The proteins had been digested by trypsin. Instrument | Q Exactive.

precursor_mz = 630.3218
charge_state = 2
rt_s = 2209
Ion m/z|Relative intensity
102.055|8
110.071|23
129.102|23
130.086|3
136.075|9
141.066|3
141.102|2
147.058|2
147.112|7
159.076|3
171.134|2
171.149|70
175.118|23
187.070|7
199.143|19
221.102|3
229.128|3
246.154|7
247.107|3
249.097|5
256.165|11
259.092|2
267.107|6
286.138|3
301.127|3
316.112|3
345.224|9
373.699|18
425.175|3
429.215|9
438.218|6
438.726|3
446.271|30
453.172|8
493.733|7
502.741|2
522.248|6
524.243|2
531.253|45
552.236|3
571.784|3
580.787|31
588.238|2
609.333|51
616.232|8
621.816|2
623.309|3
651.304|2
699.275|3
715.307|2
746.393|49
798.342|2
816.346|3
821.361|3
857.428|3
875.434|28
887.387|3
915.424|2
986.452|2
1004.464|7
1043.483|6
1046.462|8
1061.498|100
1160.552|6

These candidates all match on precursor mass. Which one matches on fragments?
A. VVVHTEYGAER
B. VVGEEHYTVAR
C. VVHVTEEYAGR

Answer B: VVGEEHYTVAR.

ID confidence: almost certain
Interpreted peaks:
| m/z | ion |
|---|---|
| 1061.498 | y9 |
| 171.149 | a2 |
| 609.333 | y5 |
| 746.393 | y6 |
| 531.253 | y9++ |
| 580.787 | y10++ |
| 446.271 | y4 |
| 875.434 | y7 |
| 110.071 | imm H |
| 175.118 | y1 |
| 199.143 | b2 |
| 373.699 | y6++ |
| 256.165 | b3 |
| 345.224 | y3 |
| 429.215 | y7-H2O++ |
| 136.075 | imm Y |
| 453.172 | int(GEEH) |
| 102.055 | imm E |
| 187.070 | int(GE) |
| 246.154 | y2 |
| 493.733 | y8-H2O++ |
| 438.218 | y7++ |
| 522.248 | y9-H2O++ |
| 1043.483 | y9-H2O |
| 267.107 | int(EH) |
| 249.097 | int(EH-H2O) |
| 301.127 | int(HY) |
| 623.309 | a6 |
| 229.128 | y2-NH3 |
| 286.138 | int(VGE) |
| 571.784 | y10-H2O++ |
| 316.112 | int(GEE) |
| 857.428 | y7-H2O |
| 159.076 | int(GE-CO) |
| 502.741 | y8++ |
| 651.304 | b6 |
| 915.424 | b8 |
| 259.092 | int(EE) |